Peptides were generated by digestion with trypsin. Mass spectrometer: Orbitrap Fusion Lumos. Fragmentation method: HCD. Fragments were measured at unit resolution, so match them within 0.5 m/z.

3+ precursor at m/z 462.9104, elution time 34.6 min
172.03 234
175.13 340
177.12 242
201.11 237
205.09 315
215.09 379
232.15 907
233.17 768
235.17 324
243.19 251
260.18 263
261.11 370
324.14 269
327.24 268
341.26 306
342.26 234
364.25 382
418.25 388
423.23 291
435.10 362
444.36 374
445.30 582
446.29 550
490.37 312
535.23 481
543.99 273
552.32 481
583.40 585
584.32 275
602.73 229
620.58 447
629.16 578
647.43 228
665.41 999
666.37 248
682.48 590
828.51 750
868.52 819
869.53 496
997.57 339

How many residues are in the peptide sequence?
It contains 12 residues.

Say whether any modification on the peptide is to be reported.
None.

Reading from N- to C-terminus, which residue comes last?
It is lysine (K).

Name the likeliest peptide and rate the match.
FGNAESVVHWLK, probability 99%

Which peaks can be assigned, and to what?
- 260.18: y2
- 446.29: y3
- 583.40: y4
- 682.48: y5
- 868.52: y7
- 435.10: y7^2
- 997.57: y8
- 535.23: y9^2
- 620.58: y11^2
- 205.09: b2
- 243.19: y2-NH3
- 177.12: a2
- 584.32: y4 iso1
- 869.53: y7 iso1

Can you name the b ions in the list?
b2.